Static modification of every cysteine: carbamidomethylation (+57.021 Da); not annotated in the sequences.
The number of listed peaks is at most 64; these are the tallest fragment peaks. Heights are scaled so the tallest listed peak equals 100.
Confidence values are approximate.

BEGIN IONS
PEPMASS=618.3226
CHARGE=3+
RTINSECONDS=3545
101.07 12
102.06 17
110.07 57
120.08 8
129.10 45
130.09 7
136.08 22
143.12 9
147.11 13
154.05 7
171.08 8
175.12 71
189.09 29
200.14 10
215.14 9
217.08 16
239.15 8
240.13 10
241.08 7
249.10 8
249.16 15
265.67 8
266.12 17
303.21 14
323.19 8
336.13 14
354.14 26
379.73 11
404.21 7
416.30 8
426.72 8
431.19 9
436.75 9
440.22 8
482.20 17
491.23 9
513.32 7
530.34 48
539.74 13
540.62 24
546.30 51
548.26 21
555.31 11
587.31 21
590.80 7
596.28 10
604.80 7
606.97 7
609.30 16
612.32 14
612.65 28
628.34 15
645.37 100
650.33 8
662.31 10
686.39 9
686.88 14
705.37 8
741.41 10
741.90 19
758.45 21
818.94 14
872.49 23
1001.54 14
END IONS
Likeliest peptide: SEHQKLEENIDNIKR (almost certain, 99%)
Mods: none
Formula: C77H129N25O28
Calculated mass: 1851.9439 Da
Error: +1.1 ppm
Share of listed intensity explained: 71%
Source protein: DNA repair protein RAD50 (RAD50, Q92878)
Position in protein: 1055-1069
Observed mass: 1851.946 Da
Order not fixed by the main ion series: S1-E2, K5-E7
Annotation: {"Q immonium": 101.07, "E immonium": 102.06, "H immonium": 110.07, "y1+": 175.12, "a2+": 189.09, "y3-NH3++": 200.14, "b2+": 217.08, "y4++": 265.67, "internal HQ": 266.12, "y2+": 303.21, "y5++": 323.19, "b3-H2O+": 336.13, "b3+": 354.14, "y6++": 379.73, "y3+": 416.30, "b7++": 426.72, "y7++": 436.75, "b4+": 482.20, "b8++": 491.23, "y4+": 530.34, "b9-NH3++": 539.74, "y13+++": 546.30, "b9++": 548.26, "b10-NH3++": 596.28, "b10++": 604.80, "parent-H2O+++": 612.32, "parent-NH3+++": 612.65, "y5-NH3+": 628.34, "y5+": 645.37, "b11++": 662.31, "y11++": 686.39, "b6-H2O+": 705.37, "y12-NH3++": 741.90, "y6+": 758.45, "y13++": 818.94, "y7+": 872.49, "y8+": 1001.54}

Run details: Sample origin: Homo sapiens. The study explains cell-type-specific proliferative responses to erythropoietin through the abundance of AKT and ERK pathway proteins, combining quantitative measurements with mathematical modelling. This dataset is a label-free, proteome-wide quantification of unstimulated primary human erythroid progenitor (CFU-E) cells from three healthy donors. Copy numbers were estimated with the proteomic ruler method to parameterise the model. The sample: strain: primary erythroid progenitor (CFU-E) cells; material: whole cell lysate; clinical group: healthy donor; treatment: unstimulated, growth factor deprived; method: label-free LC-MS/MS, Q Exactive. The protein sample was treated with trypsin for digestion. Tandem mass spectra were obtained by HCD.